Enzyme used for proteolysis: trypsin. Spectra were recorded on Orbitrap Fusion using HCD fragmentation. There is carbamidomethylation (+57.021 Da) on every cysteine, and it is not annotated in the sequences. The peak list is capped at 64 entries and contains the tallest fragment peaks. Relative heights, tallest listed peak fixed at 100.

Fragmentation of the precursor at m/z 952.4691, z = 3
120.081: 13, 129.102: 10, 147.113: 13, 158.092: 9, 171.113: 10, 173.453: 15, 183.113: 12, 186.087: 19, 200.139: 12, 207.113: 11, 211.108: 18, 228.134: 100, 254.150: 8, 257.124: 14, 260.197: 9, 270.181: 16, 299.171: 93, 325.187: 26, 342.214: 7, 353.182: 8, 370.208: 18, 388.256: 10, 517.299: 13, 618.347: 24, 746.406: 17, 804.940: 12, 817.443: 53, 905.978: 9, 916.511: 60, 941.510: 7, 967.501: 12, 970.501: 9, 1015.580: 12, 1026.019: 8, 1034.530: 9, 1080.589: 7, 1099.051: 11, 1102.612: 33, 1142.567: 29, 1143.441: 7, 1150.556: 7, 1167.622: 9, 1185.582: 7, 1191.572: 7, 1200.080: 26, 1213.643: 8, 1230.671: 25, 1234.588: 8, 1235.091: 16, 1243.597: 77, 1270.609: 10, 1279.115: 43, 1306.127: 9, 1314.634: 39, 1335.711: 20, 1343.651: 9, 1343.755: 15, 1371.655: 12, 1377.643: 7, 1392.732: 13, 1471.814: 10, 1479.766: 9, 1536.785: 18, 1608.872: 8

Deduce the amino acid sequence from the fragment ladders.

For the precursor at m/z 952.4691 in charge state 3+, the neutral mass is 2854.385 Da.

y series, C-terminal residue first, counted from water plus a proton (19.018):
y1 147.113: +128.095 = K
y2 260.197: +113.084 = L/I
y3 388.256: +128.059 = Q
y4 517.299: +129.043 = E
y5 618.347: +101.048 = T
y6 746.406: +128.059 = Q
y7 817.443: +71.037 = A
y8 916.511: +99.068 = V
y9 1015.580: +99.069 = V
y10 1102.612: +87.032 = S
y11 1230.671: +128.059 = Q
y12 1343.755: +113.084 = L/I
y13 1471.814: +128.059 = Q
y14 1608.872: +137.058 = H
Last y ion to MH+: 1246.52 = a gap, left open

The b-ion series, read from the N-terminus, with a start of 1.007 (one proton):
b2 228.134: +227.127 = a gap that may be A + R, or L/I + N, or Q + V (this step gives no order)
b3 299.171: +71.037 = A
b4 370.208: +71.037 = A

Given the precursor mass, the b ion at 370.208 and the y ion at 1608.872 break bonds that are 877.32 apart: a gap, left open

Partial sequence: <227.127>AA<877.32>HQLQSVVAQTEQLK. L stands for leucine or isoleucine, which have the same mass.

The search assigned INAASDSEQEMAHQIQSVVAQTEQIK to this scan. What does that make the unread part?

227.127 = IN (calculated 227.127)
877.32 = SDSEQEMA (calculated 877.312)
Its calculated mass is 2854.377 Da, and the precursor gives 2854.385.

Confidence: 99%
Ions assigned:
| m/z | ion |
|---|---|
| 147.113 | y_1 |
| 260.197 | y_2 |
| 388.256 | y_3 |
| 517.299 | y_4 |
| 618.347 | y_5 |
| 746.406 | y_6 |
| 817.443 | y_7 |
| 916.511 | y_8 |
| 1015.580 | y_9 |
| 1102.612 | y_10 |
| 1230.671 | y_11 |
| 1343.755 | y_12 |
| 1471.814 | y_13 |
| 1608.872 | y_14 |
| 804.940 | y_14++ |
| 905.978 | y_16++ |
| 970.501 | y_17++ |
| 1034.530 | y_18++ |
| 1099.051 | y_19++ |
| 1142.567 | y_20++ |
| 1200.080 | y_21++ |
| 1243.597 | y_22++ |
| 1279.115 | y_23++ |
| 1314.634 | y_24++ |
| 1371.655 | y_25++ |
| 228.134 | b_2 |
| 299.171 | b_3 |
| 370.208 | b_4 |
| 129.102 | y_1-H2O |
| 1213.643 | y_11-NH3 |
| 1026.019 | y_18-NH3++ |
| 1191.572 | y_21-NH3++ |
| 1235.091 | y_22-NH3++ |
| 1270.609 | y_23-NH3++ |
| 1306.127 | y_24-NH3++ |
| 211.108 | b_2-NH3 |
| 353.182 | b_4-NH3 |
| 200.139 | a_2 |
| 342.214 | a_4 |
| 158.092 | internal-NA-CO |
| 171.113 | internal-VA |
| 186.087 | internal-NA |
| 257.124 | internal-NAA |
| 270.181 | internal-VVA |